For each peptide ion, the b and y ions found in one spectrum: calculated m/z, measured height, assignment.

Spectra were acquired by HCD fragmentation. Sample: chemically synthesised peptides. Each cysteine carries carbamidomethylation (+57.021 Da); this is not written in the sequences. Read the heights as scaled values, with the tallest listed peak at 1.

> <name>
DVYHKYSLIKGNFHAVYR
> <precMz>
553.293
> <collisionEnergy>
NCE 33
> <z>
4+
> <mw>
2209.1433
Mass | rel_int | annotation
175.119 | 0.165 | y1
215.103 | 0.209 | b2
323.177 | 0.198 | y5²⁺
338.182 | 0.132 | y2
364.530 | 0.033 | y9³⁺
378.166 | 0.022 | b3
396.711 | 0.066 | y6²⁺
402.224 | 0.077 | y10³⁺
437.251 | 0.319 | y3
439.919 | 0.033 | y11³⁺
453.733 | 0.055 | y7²⁺
468.930 | 0.044 | y12³⁺
482.243 | 0.363 | y8²⁺
503.753 | 0.077 | b8²⁺
508.288 | 0.824 | y4
515.225 | 0.066 | b4
523.284 | 0.055 | y13³⁺
546.291 | 1.000 | y9²⁺
565.982 | 0.209 | y14³⁺
568.295 | 0.088 | b14³⁺
591.974 | 0.033 | b15³⁺
602.833 | 0.275 | y10²⁺
611.669 | 0.406 | y15³⁺
624.343 | 0.022 | b10²⁺
643.320 | 0.088 | b5
645.347 | 0.209 | y5
659.375 | 0.088 | y11²⁺
666.023 | 0.341 | y16³⁺
702.891 | 0.143 | y12²⁺
783.409 | 0.044 | b13²⁺
784.423 | 0.253 | y13²⁺
792.415 | 0.121 | y6
806.383 | 0.044 | b6
848.470 | 0.198 | y14²⁺
893.415 | 0.044 | b7
906.458 | 0.055 | y7
963.480 | 0.220 | y8
1006.499 | 0.044 | b8
1091.574 | 0.066 | y9
1119.583 | 0.022 | b9
1204.659 | 0.011 | y10

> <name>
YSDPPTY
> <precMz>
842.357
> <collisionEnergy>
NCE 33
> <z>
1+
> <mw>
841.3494
Mass | rel_int | annotation
182.081 | 0.020 | y1
283.129 | 0.080 | y2
366.130 | 0.040 | b3
380.182 | 0.370 | y3
463.182 | 0.040 | b4
477.234 | 1.000 | y4
560.235 | 0.030 | b5
592.261 | 0.060 | y5
661.283 | 0.020 | b6

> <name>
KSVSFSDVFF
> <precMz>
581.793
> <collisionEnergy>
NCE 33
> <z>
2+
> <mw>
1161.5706
Mass | rel_int | annotation
166.086 | 0.840 | y1
313.155 | 0.530 | y2
315.203 | 0.060 | b3
318.671 | 0.010 | b6²⁺
402.235 | 0.040 | b4
412.223 | 0.020 | y3
549.303 | 0.110 | b5
636.335 | 0.050 | b6
751.362 | 0.790 | b7
850.430 | 1.000 | b8
997.499 | 0.260 | b9

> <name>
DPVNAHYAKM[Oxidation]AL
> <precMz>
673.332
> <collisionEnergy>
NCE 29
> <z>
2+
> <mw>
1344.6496
Mass | rel_int | annotation
132.102 | 0.030 | y1
203.139 | 0.080 | y2
213.087 | 0.190 | b2
312.155 | 0.170 | b3
350.174 | 0.180 | y3
425.218 | 0.020 | y7²⁺
426.198 | 0.130 | b4
460.737 | 0.020 | y8²⁺
478.269 | 0.130 | y4
497.235 | 0.180 | b5
498.749 | 0.060 | b9²⁺
517.758 | 0.130 | y9²⁺
549.307 | 0.110 | y5
567.292 | 0.100 | y10²⁺
572.266 | 0.170 | b10²⁺
607.785 | 0.400 | b11²⁺
615.819 | 1.000 | y11²⁺
634.294 | 0.140 | b6
712.370 | 0.110 | y6
797.358 | 0.140 | b7
849.429 | 0.170 | y7
868.395 | 0.170 | b8
920.466 | 0.080 | y8
996.490 | 0.220 | b9
1034.509 | 0.150 | y9
1133.577 | 0.030 | y10

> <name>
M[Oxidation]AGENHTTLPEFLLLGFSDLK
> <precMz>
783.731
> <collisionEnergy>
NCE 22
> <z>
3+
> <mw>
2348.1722
Mass | rel_int | annotation
147.113 | 0.040 | y1
219.080 | 0.020 | b2
260.197 | 0.050 | y2
375.224 | 0.060 | y3
429.674 | 0.020 | b8²⁺
446.761 | 0.020 | y8²⁺
462.256 | 0.080 | y4
486.216 | 0.040 | b9²⁺
503.303 | 0.010 | y9²⁺
534.743 | 0.020 | b10²⁺
576.837 | 0.020 | y10²⁺
599.264 | 0.170 | b11²⁺
609.324 | 0.170 | y5
666.346 | 1.000 | y6
672.798 | 0.580 | b12²⁺
689.884 | 0.290 | y12²⁺
729.340 | 0.920 | b13²⁺
746.427 | 0.020 | y13²⁺
779.430 | 0.520 | y7
785.882 | 0.640 | b14²⁺
842.424 | 0.210 | b15²⁺
858.341 | 0.030 | b8
870.935 | 0.100 | b16²⁺
892.514 | 0.280 | y8
944.469 | 0.020 | b17²⁺
971.425 | 0.270 | b9
987.985 | 0.020 | b18²⁺
1005.598 | 0.090 | y9
1045.499 | 0.020 | b19²⁺
1066.057 | 0.020 | y19²⁺
1102.041 | 0.010 | b20²⁺
1152.666 | 0.050 | y10
1197.521 | 0.040 | b11
1281.709 | 0.010 | y11
1344.589 | 0.040 | b12
1378.762 | 0.050 | y12
1457.673 | 0.030 | b13

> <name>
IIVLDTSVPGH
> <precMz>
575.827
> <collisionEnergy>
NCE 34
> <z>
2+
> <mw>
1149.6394
Mass | rel_int | annotation
156.077 | 0.210 | y1
213.098 | 0.060 | y2
227.175 | 0.440 | b2
310.151 | 1.000 | y3
326.244 | 0.110 | b3
409.219 | 0.040 | y4
496.251 | 0.020 | y5
597.299 | 0.040 | y6
712.326 | 0.060 | y7
825.410 | 0.040 | y8
924.479 | 0.040 | y9

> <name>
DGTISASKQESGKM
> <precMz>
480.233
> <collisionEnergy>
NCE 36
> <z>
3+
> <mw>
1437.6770
Mass | rel_int | annotation
150.058 | 0.390 | y1
173.056 | 0.220 | b2
274.103 | 0.380 | b3
278.153 | 0.120 | y2
335.175 | 0.100 | y3
340.158 | 0.030 | y6²⁺
387.187 | 0.040 | b4
404.205 | 0.100 | y7²⁺
422.207 | 0.160 | y4
444.725 | 0.020 | b9²⁺
447.721 | 0.230 | y8²⁺
483.240 | 0.250 | y9²⁺
509.246 | 0.040 | b10²⁺
526.756 | 1.000 | y10²⁺
551.249 | 0.110 | y5
581.273 | 0.030 | b12²⁺
583.298 | 0.190 | y11²⁺
633.822 | 0.040 | y12²⁺
679.308 | 0.100 | y6
807.403 | 0.050 | y7
894.435 | 0.100 | y8
965.472 | 0.040 | y9
1052.504 | 0.090 | y10

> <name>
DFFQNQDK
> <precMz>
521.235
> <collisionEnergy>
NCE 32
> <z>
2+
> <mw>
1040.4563
Mass | rel_int | annotation
147.113 | 0.089 | y1
262.140 | 0.156 | y2
263.103 | 0.422 | b2
390.188 | 0.222 | y6²⁺
410.171 | 0.044 | b3
504.241 | 0.511 | y4
632.300 | 0.400 | y5
779.368 | 1.000 | y6

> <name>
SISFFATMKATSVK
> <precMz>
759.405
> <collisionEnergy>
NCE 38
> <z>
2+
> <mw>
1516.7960
Mass | rel_int | annotation
147.113 | 0.470 | y1
201.123 | 1.000 | b2
246.181 | 0.070 | y2
288.155 | 0.400 | b3
333.213 | 0.170 | y3
434.261 | 0.210 | y4
468.763 | 0.100 | y9²⁺
505.298 | 0.340 | y5
542.297 | 0.150 | y10²⁺
582.292 | 0.070 | b5
615.831 | 0.060 | y11²⁺
633.393 | 0.290 | y6
764.433 | 0.240 | y7
865.481 | 0.380 | y8
936.518 | 0.470 | y9
1083.587 | 0.350 | y10
1230.655 | 0.070 | y11
1317.687 | 0.170 | y12

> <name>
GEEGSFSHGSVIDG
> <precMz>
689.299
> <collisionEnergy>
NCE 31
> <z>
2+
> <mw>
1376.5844
Mass | rel_int | annotation
187.071 | 0.910 | b2
191.066 | 0.900 | y2
304.150 | 0.270 | y3
316.114 | 0.170 | b3
373.135 | 0.030 | b4
403.219 | 0.010 | y4
460.167 | 0.040 | b5
488.194 | 0.050 | b10²⁺
537.728 | 0.080 | b11²⁺
607.236 | 0.010 | b6
651.784 | 0.020 | b13²⁺
684.331 | 0.080 | y7
694.268 | 0.010 | b7
771.363 | 0.100 | y8
831.327 | 0.090 | b8
918.432 | 0.110 | y9
975.380 | 0.360 | b10
1005.464 | 0.090 | y10
1062.485 | 0.270 | y11
1074.449 | 1.000 | b11
1187.533 | 0.370 | b12
1191.528 | 0.150 | y12

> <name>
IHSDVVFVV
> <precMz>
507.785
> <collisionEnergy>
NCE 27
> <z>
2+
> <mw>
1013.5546
Mass | rel_int | annotation
118.086 | 0.170 | y1
217.155 | 0.230 | y2
251.150 | 0.020 | b2
326.177 | 0.030 | b6²⁺
364.223 | 0.010 | y3
399.711 | 0.080 | b7²⁺
449.245 | 0.030 | b8²⁺
453.209 | 0.010 | b4
552.278 | 0.090 | b5
651.346 | 0.540 | b6
798.414 | 1.000 | b7
897.483 | 0.240 | b8